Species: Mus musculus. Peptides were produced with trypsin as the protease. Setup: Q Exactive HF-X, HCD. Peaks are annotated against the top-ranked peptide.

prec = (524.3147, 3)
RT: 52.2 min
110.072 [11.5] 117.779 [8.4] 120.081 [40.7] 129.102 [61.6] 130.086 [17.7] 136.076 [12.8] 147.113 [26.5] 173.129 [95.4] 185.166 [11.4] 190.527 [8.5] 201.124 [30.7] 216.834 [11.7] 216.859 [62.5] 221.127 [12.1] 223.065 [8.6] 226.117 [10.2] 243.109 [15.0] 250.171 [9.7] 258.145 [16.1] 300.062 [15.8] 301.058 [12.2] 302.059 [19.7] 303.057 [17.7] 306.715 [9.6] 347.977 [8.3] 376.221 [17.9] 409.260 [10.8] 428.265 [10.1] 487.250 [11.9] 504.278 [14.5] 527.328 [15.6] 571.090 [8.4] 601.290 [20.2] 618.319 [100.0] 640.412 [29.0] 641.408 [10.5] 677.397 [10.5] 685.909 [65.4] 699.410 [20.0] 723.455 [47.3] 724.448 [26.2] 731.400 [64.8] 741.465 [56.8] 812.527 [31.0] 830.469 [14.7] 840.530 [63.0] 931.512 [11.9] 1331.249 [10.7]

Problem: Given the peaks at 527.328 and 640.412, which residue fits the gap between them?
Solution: The spacing of 113.084 matches leucine or isoleucine (L/I), whose residue mass is 113.084.

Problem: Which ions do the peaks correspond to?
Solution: 147.11 = y1 | 376.22 = y3 | 504.28 = y4 | 618.32 = y5 | 731.40 = y6 | 830.47 = y7 | 931.51 = y8 | 685.91 = y12++ | 201.12 = b2 | 428.27 = b4 | 527.33 = b5 | 640.41 = b6 | 741.47 = b7 | 840.53 = b8 | 129.10 = y1-H2O | 130.09 = y1-NH3 | 258.15 = y2-NH3 | 487.25 = y4-NH3 | 601.29 = y5-NH3 | 677.40 = y12-NH3++ | 723.46 = b7-H2O | 724.45 = b7-NH3 | 173.13 = a2 | 243.11 = internal NQ

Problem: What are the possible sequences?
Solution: SIARVLTVINQTQK
Certainty: confident
Competing matches: none found

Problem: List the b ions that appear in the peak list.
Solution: b2, b4, b5, b6, b7 and b8.

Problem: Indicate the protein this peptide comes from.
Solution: Large ribosomal subunit protein uL29 (Rpl35, Q6ZWV7), residues 53 to 66.